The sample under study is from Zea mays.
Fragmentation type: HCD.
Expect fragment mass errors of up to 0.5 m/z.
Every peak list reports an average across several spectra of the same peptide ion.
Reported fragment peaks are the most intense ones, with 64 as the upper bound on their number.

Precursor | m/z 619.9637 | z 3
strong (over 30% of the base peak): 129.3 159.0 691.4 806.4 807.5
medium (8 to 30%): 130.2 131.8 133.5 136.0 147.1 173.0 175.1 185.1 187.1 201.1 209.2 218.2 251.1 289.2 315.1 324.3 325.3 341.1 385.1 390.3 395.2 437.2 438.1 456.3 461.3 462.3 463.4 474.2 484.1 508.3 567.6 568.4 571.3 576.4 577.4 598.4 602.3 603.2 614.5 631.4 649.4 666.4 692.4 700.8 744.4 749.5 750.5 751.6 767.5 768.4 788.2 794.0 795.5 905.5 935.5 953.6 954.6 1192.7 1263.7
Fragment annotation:
y1	147.1
y2	218.2
y3	289.2
y4	390.3
y5	461.3
y6	576.4
y7	691.4
y8	806.4
y9	905.5
y11	1192.7
y12	1263.7
y13^2	700.8
y14^2	794.0
y15^3	567.6
b6	666.4
b7	767.5
b8	953.6
b7-H2O	749.5
b8-H2O	935.5
y7+i	692.4
b7-H2O+i	750.5
b7+i	768.4
y8+i	807.5
b8+i	954.6
Top candidate: SALWHATWVDDDATAAK
Probability correct: 0.99
Modified residues: none; Elemental formula: C83H120N22O27; Calculated mass: 1856.8693 Da; Intensity explained: 46%; Order not shown by the fragments: S1-A2